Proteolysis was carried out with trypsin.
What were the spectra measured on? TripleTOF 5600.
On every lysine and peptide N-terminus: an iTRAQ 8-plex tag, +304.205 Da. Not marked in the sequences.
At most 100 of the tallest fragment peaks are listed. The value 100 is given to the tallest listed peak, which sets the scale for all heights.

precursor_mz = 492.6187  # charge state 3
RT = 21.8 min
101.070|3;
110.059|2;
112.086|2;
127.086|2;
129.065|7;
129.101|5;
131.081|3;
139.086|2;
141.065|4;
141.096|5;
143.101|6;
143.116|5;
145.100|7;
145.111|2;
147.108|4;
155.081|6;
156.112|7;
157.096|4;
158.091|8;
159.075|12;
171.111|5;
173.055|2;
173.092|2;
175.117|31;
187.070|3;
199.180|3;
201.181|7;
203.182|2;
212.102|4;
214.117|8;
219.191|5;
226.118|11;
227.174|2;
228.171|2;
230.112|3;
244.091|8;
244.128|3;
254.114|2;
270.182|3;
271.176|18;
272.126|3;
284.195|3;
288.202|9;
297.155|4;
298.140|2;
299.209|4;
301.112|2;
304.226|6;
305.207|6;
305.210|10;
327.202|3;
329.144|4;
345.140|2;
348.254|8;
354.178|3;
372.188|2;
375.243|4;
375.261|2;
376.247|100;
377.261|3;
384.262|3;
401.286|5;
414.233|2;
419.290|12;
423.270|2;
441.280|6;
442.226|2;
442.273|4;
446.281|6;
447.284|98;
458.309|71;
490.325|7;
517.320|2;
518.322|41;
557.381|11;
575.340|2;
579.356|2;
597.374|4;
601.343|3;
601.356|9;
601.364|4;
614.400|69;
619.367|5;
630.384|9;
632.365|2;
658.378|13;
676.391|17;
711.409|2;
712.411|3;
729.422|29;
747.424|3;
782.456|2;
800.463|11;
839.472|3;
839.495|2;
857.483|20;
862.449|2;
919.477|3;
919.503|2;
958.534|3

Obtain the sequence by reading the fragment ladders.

Precursor m/z = 492.6187, charge = 3+, neutral mass = 1474.834 Da.

Here is the y series, read from the C-terminus and starting from water plus a proton (19.018):
y1 175.117: +156.099 = R
y2 288.202: +113.085 = L/I
y3 401.286: +113.084 = L/I
y4 458.309: +57.023 = G
y5 557.381: +99.072 = V
y6 614.400: +57.019 = G
y7 729.422: +115.022 = D
y8 800.463: +71.041 = A
y9 857.483: +57.020 = G
y10 958.534: +101.051 = T
What is left from the last y ion to MH+: 517.31 = perhaps N + V, after taking off the terminal +304.21 (order unknown)

b series, reading in from the N-terminus, initial value a proton (1.007):
b1 376.247: +375.240 = A with the terminal +304.21
b2 447.284: +71.037 = A
b3 518.322: +71.038 = A
b4 619.367: +101.045 = T
b5 676.391: +57.024 = G
b6 747.424: +71.033 = A
b7 862.449: +115.025 = D
b8 919.477: +57.028 = G

Matched peptide: AAATGADGVGLLR. Calculated mass: 1474.841 Da. The steps do not tell L from I, so the letters chosen there are not shown by the ladders.

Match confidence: near certain, 99%
Annotation: 101.070 [int. GA-CO], 112.086 [R-NH3 immonium], 129.065 [int. GA], 129.101 [int. GV-CO], 131.081 [int. TG-CO], 141.065 [int. TG-H2O], 143.116 [int. GL-CO], 155.081 [int. AT-H2O], 157.096 [int. GV], 158.091 [y(1)-NH3], 159.075 [int. TG], 171.111 [int. GL], 173.055 [int. DG], 173.092 [int. AT], 175.117 [y(1)], 187.070 [int. AD], 199.180 [int. LL-CO], 212.102 [int. ATG-H2O], 214.117 [int. GVG], 226.118 [int. AAT-H2O], 227.174 [int. LL], 230.112 [int. ATG], 244.091 [int. GAD], 244.128 [int. AAT], 270.182 [int. VGL], 271.176 [y(2)-NH3], 284.195 [int. GLL], 288.202 [y(2)], 301.112 [int. GADG], 305.210 [intact tag], 327.202 [int. GVGL], 329.144 [int. DGVG], 345.140 [int. TGAD], 348.254 [a(1)], 376.247 [b(1)], 384.262 [y(3)-NH3], 401.286 [y(3)], 419.290 [a(2)], 441.280 [y(4)-NH3], 447.284 [b(2)], 458.309 [y(4)], 490.325 [a(3)], 518.322 [b(3)], 557.381 [y(5)], 597.374 [y(6)-NH3], 601.364 [b(4)-H2O], 614.400 [y(6)], 619.367 [b(4)], 658.378 [b(5)-H2O], 676.391 [b(5)], 711.409 [y(7)-H2O], 712.411 [y(7)-NH3], 729.422 [y(7)], 747.424 [b(6)], 782.456 [y(8)-H2O], 800.463 [y(8)], 839.472 [y(9)-H2O], 857.483 [y(9)], 862.449 [b(7)], 919.477 [b(8)], 958.534 [y(10)]